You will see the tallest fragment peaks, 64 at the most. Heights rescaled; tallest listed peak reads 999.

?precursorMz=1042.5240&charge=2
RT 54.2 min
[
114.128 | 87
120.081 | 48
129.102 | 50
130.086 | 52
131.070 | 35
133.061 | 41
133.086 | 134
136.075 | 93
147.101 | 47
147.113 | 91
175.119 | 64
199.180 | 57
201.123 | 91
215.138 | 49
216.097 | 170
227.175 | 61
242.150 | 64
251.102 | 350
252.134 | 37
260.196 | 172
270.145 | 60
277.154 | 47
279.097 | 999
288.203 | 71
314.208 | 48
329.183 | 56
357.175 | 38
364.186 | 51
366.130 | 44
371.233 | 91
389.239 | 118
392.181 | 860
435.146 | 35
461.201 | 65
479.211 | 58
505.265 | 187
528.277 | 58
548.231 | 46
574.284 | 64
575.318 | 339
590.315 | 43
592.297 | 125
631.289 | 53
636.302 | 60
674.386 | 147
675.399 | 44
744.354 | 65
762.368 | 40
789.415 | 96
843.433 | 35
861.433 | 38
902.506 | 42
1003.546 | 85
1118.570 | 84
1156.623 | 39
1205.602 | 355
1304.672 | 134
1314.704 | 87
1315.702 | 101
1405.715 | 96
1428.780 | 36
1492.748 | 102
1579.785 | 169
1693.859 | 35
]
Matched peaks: 129.102 y(1)-H2O | 130.086 y(1)-NH3 | 136.075 imm(Y) | 147.113 y(1) | 199.180 LL-CO internal | 201.123 LS internal | 215.138 TL internal | 227.175 LL internal | 251.102 a(2) | 260.196 y(2) | 277.154 YL internal | 279.097 b(2) | 314.208 LLS internal | 364.186 a(3) | 371.233 y(3)-H2O | 389.239 y(3) | 392.181 b(3) | 505.265 b(4) | 528.277 VWEL internal | 574.284 b(5)-H2O | 575.318 y(4) | 592.297 b(5) | 674.386 y(5) | 762.368 b(7)-H2O | 789.415 y(6) | 861.433 b(8)-H2O | 1003.546 y(8) | 1118.570 y(9) | 1205.602 y(10) | 1304.672 y(11) | 1405.715 y(12) | 1492.748 y(13) | 1579.785 y(14)
Potential peptides:
* DYLLSSTVSDTLDVWELK: 99%
Mods: none | Calculated monoisotopic mass: 2083.0361 Da | Share of listed intensity explained: 75% | Backbone bonds with an ion: 15 of 17 | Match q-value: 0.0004 | Neutral mass: 2083.033 Da

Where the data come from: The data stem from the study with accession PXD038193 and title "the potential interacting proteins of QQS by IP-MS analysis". The sample derives from Arabidopsis thaliana. Protease used: trypsin. Fragmentation: HCD; instrument: LTQ.